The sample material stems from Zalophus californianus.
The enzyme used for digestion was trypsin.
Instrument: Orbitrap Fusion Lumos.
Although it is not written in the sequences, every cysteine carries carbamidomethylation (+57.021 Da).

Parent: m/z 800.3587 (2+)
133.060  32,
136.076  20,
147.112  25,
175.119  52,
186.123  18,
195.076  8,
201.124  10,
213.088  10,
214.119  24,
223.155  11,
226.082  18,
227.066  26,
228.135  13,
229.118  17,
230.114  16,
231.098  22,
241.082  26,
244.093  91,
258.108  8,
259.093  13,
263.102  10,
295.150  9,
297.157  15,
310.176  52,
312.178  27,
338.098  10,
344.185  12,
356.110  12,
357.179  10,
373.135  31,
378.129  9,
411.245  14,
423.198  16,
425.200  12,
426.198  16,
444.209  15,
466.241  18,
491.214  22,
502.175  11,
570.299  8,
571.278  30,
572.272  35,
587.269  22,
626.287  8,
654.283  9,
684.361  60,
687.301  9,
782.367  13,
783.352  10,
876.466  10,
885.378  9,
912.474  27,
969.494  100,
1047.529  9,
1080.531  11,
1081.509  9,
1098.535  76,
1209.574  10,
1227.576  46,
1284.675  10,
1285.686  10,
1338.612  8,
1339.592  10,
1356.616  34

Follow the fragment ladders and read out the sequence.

The uncharged mass of the precursor at m/z 800.3587 (2+) is 1598.703 Da.

The y-ion series, read from the C-terminus, with a start of 19.018 (water plus a proton):
y1 175.119: +156.101 = R
y2 312.178: +137.059 = H
y3 411.245: +99.067 = V
y4 571.278: +160.033 = C(+57.02)
y5 684.361: +113.083 = L/I
y7 912.474: +228.113 = a gap that fits D + L/I, or E + V, or M + P (order open)
y8 969.494: +57.020 = G
y9 1098.535: +129.041 = E
y10 1227.576: +129.041 = E
y11 1356.616: +129.040 = E
Spacing between the final y ion and MH+: 243.09 = a gap that fits D + Q, or E + N, or G + W (order open)

From a start of one proton (1.007), the b ions read from the N-terminal end:
b2 244.093: +243.086 = a gap that fits D + Q, or E + N, or G + W (order open)
b3 373.135: +129.042 = E
b4 502.175: +129.040 = E

That gives <gap 243.086>EEEG<gap 228.113>LCVHR; these steps do not settle the rest. Any L could be I.

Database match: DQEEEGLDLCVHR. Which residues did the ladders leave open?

DQ weighs 243.086, for the gap of 243.086.
LD weighs 228.111, for the gap of 228.113.
Its calculated mass is 1598.699 Da, and the precursor gives 1598.703.

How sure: confident
Peak identities: 175.119 is y1 | 201.124 is internal LD-CO | 226.082 is b2-H2O | 227.066 is b2-NH3 | 229.118 is internal LD | 230.114 is internal QE-CO | 231.098 is internal EE-CO | 241.082 is internal EE-H2O | 244.093 is b2 | 258.108 is internal QE | 259.093 is internal EE | 295.150 is y2-NH3 | 312.178 is y2 | 356.110 is b3-NH3 | 373.135 is b3 | 411.245 is y3 | 502.175 is b4 | 571.278 is y4 | 684.361 is y5 | 782.367 is y6-NH3 | 912.474 is y7 | 969.494 is y8 | 1080.531 is y9-H2O | 1081.509 is y9-NH3 | 1098.535 is y9 | 1209.574 is y10-H2O | 1227.576 is y10 | 1338.612 is y11-H2O | 1339.592 is y11-NH3 | 1356.616 is y11